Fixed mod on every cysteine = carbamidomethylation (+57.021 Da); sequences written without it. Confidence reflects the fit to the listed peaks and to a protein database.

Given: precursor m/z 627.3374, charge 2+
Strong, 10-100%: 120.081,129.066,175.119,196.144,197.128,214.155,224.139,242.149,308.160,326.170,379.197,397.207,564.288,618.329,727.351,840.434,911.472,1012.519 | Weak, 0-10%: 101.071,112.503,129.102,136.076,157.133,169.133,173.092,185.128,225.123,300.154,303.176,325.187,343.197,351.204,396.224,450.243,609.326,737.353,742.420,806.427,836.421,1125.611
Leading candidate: QITALYNFGAR, probability 0.99
Modified residues: none
Error: +3.0 ppm
Explained intensity: 78%
Backbone bonds with an ion: 9 of 10
Observed mass: 1252.660 Da
Assignments:
101.071	a1
120.081	imm. F
129.066	internal-GA
136.076	imm. Y
157.133	internal-AL-CO
173.092	internal-TA
175.119	y1
185.128	internal-AL
214.155	a2
224.139	b2-H2O
225.123	b2-NH3
242.149	b2
303.176	y3
325.187	b3-H2O
326.170	b3-NH3
343.197	b3
396.224	b4-H2O
397.207	b4-NH3
450.243	y4
564.288	y5
618.329	prec-H2O^2
727.351	y6
840.434	y7
911.472	y8
1012.519	y9
1125.611	y10

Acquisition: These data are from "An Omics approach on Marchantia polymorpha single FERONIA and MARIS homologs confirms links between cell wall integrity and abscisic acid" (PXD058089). Taxonomy: Marchantia polymorpha. Recorded for this sample: run type: fraction series; material: thallus with rhizoids; pooled conditions: Tak-1, Tak-2, Mpfer-1, Mpmri-1; extract: strong cation exchange fractionation; fraction: SCX fraction 8. Proteins were cut into peptides with trypsin. The measurements used Q Exactive Plus as the mass spectrometer and HCD for fragmentation.